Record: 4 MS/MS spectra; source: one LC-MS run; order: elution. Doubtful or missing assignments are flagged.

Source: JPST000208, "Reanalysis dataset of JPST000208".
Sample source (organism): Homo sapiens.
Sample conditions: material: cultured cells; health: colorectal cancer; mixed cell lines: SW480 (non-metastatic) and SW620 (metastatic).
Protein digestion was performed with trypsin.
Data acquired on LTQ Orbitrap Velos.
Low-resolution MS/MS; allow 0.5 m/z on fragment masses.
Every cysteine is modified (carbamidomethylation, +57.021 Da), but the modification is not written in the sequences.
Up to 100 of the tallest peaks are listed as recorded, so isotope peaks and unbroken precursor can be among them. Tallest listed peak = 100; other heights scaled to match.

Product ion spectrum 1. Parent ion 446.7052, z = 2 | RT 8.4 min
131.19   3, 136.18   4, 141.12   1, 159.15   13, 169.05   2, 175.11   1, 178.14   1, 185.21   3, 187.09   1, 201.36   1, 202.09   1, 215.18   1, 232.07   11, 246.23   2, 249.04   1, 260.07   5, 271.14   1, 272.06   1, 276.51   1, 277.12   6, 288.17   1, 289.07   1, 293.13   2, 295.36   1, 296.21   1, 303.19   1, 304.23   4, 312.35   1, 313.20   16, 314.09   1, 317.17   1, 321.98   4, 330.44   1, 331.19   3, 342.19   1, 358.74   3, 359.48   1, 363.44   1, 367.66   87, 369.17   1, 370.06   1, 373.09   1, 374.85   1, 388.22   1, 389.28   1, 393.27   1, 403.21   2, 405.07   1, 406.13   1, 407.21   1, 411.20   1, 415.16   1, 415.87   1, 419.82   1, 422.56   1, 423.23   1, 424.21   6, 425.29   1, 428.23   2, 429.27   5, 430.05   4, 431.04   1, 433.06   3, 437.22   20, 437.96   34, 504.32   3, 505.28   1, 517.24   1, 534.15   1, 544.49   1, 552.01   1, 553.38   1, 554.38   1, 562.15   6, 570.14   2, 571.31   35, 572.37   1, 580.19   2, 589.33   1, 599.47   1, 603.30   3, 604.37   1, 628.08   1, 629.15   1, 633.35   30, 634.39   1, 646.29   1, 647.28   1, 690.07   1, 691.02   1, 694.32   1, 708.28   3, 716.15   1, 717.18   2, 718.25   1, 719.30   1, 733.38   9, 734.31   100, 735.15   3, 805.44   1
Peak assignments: 304.23 (y2); 433.06 (y3); 734.31 (y6); 367.66 (y6^2+); 159.15 (b2); 717.18 (y6-NH3); 571.31 (b6-H2O); 131.19 (a2); 437.96 (precursor-H2O^2+); 572.37 (b6-H2O iso1); 735.15 (y6 iso1)
What it could be:
1. SASDVEER (secure)

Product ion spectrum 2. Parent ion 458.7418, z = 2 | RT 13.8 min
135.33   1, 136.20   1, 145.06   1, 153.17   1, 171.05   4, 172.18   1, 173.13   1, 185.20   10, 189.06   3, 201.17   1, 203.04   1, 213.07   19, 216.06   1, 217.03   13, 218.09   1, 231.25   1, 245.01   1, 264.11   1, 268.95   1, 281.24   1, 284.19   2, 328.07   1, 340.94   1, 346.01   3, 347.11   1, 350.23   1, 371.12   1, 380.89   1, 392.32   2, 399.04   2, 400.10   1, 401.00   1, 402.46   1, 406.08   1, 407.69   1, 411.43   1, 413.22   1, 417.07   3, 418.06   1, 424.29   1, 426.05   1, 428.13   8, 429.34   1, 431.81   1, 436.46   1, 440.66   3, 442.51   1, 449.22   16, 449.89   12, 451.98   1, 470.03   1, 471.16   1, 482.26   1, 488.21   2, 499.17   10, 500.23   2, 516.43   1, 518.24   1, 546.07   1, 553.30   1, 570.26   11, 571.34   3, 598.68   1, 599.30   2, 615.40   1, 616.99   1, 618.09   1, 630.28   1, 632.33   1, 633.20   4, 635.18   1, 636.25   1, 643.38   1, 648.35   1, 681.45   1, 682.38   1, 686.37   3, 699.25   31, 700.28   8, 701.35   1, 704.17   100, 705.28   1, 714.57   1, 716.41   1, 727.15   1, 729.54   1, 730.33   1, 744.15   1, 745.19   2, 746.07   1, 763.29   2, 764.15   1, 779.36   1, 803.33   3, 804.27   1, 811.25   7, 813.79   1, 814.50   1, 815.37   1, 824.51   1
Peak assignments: 346.01 (y3); 417.07 (y4); 699.25 (b7); 449.89 (precursor-H2O^2+); 418.06 (y4 iso1); 700.28 (b7 iso1)
What it could be:
1. AELGEAQAK (uncertain)
2. ASGGRAAGGGR (outside chance)

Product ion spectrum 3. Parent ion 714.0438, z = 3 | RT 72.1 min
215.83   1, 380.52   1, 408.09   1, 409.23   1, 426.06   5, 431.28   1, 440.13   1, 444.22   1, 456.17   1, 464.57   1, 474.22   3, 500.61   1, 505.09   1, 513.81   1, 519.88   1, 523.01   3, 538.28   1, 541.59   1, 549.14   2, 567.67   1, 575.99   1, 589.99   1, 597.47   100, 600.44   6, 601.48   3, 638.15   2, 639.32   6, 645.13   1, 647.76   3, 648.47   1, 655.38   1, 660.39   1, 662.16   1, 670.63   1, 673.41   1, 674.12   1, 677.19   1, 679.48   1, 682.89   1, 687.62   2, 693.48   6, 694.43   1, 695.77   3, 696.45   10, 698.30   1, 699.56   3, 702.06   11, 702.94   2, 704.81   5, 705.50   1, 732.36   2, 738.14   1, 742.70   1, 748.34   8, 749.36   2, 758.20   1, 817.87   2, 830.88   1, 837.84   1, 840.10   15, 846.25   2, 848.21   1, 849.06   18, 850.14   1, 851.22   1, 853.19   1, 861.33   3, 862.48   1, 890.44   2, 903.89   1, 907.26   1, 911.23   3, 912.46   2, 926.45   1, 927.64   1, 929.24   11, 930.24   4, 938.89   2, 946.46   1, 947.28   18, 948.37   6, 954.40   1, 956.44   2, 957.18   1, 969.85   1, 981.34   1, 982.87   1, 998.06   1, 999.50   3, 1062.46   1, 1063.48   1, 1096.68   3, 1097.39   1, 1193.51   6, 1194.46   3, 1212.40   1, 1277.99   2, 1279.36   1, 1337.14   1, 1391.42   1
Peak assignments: 748.34 (y7); 947.28 (y9); 474.22 (y9^2+); 696.45 (y13^2+); 1193.51 (b10); 597.47 (b10^2+); 948.37 (y9 iso1); 1194.46 (b10 iso1)
What it could be:
1. QKEEAYLLFAKAADMGNLK (probable)

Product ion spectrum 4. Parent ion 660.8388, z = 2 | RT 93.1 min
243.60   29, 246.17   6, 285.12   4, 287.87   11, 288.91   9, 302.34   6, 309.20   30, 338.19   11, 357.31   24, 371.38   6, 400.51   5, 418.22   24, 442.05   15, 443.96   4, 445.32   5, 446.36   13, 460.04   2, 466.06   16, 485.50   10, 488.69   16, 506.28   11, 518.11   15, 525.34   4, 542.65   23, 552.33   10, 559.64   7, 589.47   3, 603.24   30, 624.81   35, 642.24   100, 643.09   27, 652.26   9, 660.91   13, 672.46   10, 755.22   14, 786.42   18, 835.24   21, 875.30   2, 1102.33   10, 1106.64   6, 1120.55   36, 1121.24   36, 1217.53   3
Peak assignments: no assignments
What it could be: unassigned